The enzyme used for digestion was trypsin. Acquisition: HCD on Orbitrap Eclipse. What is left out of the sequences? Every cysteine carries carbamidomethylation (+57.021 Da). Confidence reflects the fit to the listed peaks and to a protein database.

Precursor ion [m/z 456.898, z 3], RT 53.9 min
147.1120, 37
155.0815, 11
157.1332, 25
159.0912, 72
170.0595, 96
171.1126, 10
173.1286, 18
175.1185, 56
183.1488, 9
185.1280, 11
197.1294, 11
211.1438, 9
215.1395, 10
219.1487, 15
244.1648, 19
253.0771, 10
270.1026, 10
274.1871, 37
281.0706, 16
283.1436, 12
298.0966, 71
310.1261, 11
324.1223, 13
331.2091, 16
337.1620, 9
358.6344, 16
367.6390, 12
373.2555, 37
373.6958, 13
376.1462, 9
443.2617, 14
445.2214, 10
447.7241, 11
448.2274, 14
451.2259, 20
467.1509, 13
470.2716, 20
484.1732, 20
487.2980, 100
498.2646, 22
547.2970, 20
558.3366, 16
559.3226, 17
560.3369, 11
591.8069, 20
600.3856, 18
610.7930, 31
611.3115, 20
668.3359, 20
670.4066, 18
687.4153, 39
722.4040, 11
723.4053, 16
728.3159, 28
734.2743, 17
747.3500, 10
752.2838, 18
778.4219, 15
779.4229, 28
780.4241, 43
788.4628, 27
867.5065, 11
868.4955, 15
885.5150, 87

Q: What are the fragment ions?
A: 175.1185 = y1 +R, 274.1871 = y2 +V, 373.2555 = y3 +V, 487.2980 = y4 +N, 600.3856 = y5 +L, 687.4153 = y6 +S, 788.4628 = y7 +T, 885.5150 = y8 +P, 443.2617 = y8++, 591.8069 = y10++ +CH, 484.1732 = b3 +WCH, 470.2716 = y4-NH3, 867.5065 = y8-H2O, 868.4955 = y8-NH3, 451.2259 = prec-NH3+++, 270.1026 = internal-CH-CO, 298.0966 = internal-CH, 159.0912 = imm W

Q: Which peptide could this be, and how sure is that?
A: WCHPTSLNVVR
Reliability: confident, 99%
Alternative assignments: none close

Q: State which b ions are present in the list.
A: b3.

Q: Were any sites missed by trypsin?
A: Zero missed sites.